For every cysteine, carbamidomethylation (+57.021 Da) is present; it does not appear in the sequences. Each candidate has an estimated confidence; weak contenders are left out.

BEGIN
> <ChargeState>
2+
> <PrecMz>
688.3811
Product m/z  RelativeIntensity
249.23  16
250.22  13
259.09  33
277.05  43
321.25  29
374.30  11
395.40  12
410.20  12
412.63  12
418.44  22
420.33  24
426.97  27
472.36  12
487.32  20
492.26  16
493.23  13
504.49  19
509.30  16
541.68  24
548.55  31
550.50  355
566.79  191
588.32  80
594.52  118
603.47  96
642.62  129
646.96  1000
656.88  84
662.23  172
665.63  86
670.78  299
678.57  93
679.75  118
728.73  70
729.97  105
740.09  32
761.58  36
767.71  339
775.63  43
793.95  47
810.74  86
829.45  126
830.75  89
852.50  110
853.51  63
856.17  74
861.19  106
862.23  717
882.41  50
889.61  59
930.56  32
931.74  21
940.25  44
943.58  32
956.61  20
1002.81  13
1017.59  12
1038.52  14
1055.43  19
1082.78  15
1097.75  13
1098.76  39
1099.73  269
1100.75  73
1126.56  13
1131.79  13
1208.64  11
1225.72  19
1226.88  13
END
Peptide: M[+15.9949]EPLNNLQVAVK[+4.0251]
Probability correct: 0.99
Chemical formula: C59H98[2H]4N16O19S
Calculated mass: 1374.7479 Da
Precursor mass error: -0.2 ppm
Explained intensity: 16%
Bonds covered: 6 of 11
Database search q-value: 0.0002
Order not fixed by the main ion series: M1-E2, P3-L4, N6-L7, A10-K12
Annotated peaks: y10^2+ 550.50, y10 1099.73, y10 M+1 1100.75, y8 889.61, b2 277.05, y7 775.63, b2-18 259.09, y5 548.55, y3 321.25, y4 420.33, b8 956.61

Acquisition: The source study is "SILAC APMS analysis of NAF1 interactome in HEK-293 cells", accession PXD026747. The sample comes from Homo sapiens. SILAC (light/medium/heavy) GFP-Trap IP, SDS-PAGE, ten gel slices, in-gel trypsin digestion, nanoLC on LTQ Orbitrap Elite, CID in ion trap. Experimental condition: strain: Flp-In T-REx 293; material: cells; time: 3 h induction. The digesting enzyme was trypsin. Instrument for these spectra: LTQ Orbitrap Elite. Expect fragment mass errors of up to 0.5 m/z.